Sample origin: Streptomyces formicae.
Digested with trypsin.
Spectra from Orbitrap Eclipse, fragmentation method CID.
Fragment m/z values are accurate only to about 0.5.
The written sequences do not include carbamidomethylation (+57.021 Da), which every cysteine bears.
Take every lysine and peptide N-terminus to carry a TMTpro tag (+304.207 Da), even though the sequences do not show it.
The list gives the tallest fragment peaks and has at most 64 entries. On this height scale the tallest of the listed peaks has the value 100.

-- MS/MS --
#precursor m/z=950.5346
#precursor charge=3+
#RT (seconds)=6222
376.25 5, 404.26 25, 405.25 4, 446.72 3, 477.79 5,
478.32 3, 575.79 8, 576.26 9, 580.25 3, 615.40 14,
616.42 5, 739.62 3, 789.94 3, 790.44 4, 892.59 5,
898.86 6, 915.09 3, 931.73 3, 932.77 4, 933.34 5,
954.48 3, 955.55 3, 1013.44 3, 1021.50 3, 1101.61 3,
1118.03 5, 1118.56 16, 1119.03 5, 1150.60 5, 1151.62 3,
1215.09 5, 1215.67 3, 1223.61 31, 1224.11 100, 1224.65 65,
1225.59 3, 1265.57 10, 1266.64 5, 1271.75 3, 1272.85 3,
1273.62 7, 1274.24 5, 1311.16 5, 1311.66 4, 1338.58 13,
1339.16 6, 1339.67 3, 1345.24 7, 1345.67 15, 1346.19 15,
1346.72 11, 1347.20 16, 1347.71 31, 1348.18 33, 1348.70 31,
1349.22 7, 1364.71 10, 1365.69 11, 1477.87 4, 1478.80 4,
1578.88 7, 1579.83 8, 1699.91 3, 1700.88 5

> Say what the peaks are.
892.59 y5, 446.72 y5++, 1021.50 y6 +E, 1150.60 y7 +E, 576.26 y7++, 1265.57 y8 +D, 1364.71 y9 +V, 1477.87 y10 +I, 739.62 y10++, 1578.88 y11 +T, 789.94 y11++, 1118.56 y17++, 1223.61 y19++ +PN, 404.26 b1 +V, 615.40 b3 +PN, 954.48 b6 +PLE, 1101.61 b7 +F, 1271.75 b9 +GI, 1699.91 b13, 915.09 b14++ +E, 1224.65 b17++ +EGK, 1273.62 b18++ +V, 1338.58 b19++ +E, 1347.71 y9-NH3, 376.25 a1, 405.25 b1 M+1, 616.42 b3 M+1, 1151.62 y7 M+1, 1266.64 y8 M+1, 1272.85 b9 M+1, 1365.69 y9 M+1, 1579.83 y11 M+1

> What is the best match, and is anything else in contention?
VPNPLEFGITIVDEEGKVER (confidence 99%)

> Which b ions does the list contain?
b1, b3, b6, b7, b9, b13, b14, b17, b18 and b19.

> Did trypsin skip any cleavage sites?
The chain stayed uncut after K17, which makes 1.